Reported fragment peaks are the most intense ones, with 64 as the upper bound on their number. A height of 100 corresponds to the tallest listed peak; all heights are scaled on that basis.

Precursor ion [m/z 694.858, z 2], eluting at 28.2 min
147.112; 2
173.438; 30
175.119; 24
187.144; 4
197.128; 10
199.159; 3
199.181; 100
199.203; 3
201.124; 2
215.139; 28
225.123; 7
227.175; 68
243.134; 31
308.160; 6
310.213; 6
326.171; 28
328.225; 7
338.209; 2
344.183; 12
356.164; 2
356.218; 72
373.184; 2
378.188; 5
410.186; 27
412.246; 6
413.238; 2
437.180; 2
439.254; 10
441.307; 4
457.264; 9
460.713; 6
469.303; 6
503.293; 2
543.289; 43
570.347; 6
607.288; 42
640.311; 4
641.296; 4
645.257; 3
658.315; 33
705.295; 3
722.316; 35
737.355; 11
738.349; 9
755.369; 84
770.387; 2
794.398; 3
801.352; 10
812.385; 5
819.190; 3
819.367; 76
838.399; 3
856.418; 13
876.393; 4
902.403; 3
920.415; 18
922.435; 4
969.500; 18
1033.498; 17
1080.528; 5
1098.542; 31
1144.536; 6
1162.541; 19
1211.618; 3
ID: IIEITPN(+0.98)GIM(+15.99)DR (prob. 99%)
PTMs: deamidation on N7 and oxidation on M10
Monoisotopic mass: 1387.7017 Da
Share of listed intensity explained: 87%
Backbone bonds with an ion: 8 of 11
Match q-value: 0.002
Taxon: Clostridioides difficile
Fragment ions: y1 175.119 | int IT-CO 187.144 | int IT-H2O 197.128 | a2 199.181 | int IT 215.139 | int IE-H2O 225.123 | b2 227.175 | int IE 243.134 | int EIT-H2O 326.171 | a3 328.225 | b3-H2O 338.209 | int EIT 344.183 | b3 356.218 | y3-CH4SO 373.184 | y7-CH4SO²⁺ 378.188 | y7²⁺ 410.186 | y3 437.180 | a4 441.307 | int IEIT 457.264 | y8²⁺ 460.713 | b4 469.303 | y5-CH4SO 543.289 | b5 570.347 | y5 607.288 | int PN(+0.98)GIM(+15.99)D 645.257 | y6-CH4SO 658.315 | y6 722.316 | y7-CH4SO 755.369 | y7-H2O 801.352 | y7 819.367 | y8-CH4SO 856.418 | y8-H2O 902.403 | y8 920.415 | y9-CH4SO 969.500 | y9 1033.498 | y10-CH4SO 1098.542 | y10-H2O 1144.536 | y10 1162.541

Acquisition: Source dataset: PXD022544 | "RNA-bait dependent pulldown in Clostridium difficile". Biological source: Clostridioides difficile 630. Bait RNAs coupled to adaptor-biotin streptavidin Dynabeads M-270; lysate applied, washed, eluted with LDS sample buffer; LC-MS/MS on Orbitrap Fusion. The sample was digested using trypsin. Instrument used: Orbitrap Fusion. Fragmentation used: HCD.